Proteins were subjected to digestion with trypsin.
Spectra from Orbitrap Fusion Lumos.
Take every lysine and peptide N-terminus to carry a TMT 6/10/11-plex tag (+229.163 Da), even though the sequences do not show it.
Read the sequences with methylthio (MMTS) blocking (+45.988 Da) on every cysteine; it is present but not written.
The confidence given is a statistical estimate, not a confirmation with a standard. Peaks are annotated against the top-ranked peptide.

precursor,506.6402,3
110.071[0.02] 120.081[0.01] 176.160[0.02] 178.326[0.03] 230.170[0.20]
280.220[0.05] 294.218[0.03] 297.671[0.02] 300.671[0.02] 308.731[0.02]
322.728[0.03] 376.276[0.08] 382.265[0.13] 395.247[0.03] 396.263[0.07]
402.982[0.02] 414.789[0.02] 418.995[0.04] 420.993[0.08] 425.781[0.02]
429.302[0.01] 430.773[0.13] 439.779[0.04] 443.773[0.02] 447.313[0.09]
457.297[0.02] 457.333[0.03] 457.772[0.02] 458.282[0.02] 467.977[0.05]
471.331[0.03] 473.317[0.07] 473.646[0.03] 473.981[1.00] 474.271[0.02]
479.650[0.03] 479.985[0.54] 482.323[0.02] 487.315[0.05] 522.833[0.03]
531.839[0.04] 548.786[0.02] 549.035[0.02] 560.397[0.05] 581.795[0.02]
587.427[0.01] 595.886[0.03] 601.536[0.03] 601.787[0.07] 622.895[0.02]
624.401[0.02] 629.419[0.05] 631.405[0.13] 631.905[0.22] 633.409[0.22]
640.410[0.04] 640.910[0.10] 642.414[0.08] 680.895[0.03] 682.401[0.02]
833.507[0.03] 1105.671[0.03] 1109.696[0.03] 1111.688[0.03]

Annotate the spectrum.
376.276: y1 | 447.313: y2 | 560.397: y3 | 587.427: b1 | 294.218: b1(2+) | 322.728: b2(2+) | 396.263: b3(2+) | 429.302: y2-H2O | 629.419: y4-H3PO4 | 833.507: y6-H3PO4 | 430.773: b4-H3PO4(2+) | 487.315: b5-H3PO4(2+) | 522.833: b6-H3PO4(2+) | 473.981: precursor-H3PO4(3+) | 120.081: imm. F | 230.170: whole tag

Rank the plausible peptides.
KGFS[Phospho]IAK [secure, 99%]

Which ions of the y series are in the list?
y1, y2 and y3.

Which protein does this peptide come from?
Gamma-synuclein (Sncg, Q9Z0F7), residues 6 to 12.

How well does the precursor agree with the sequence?
Calculated m/z 506.6402 implies an error of 0.0 ppm.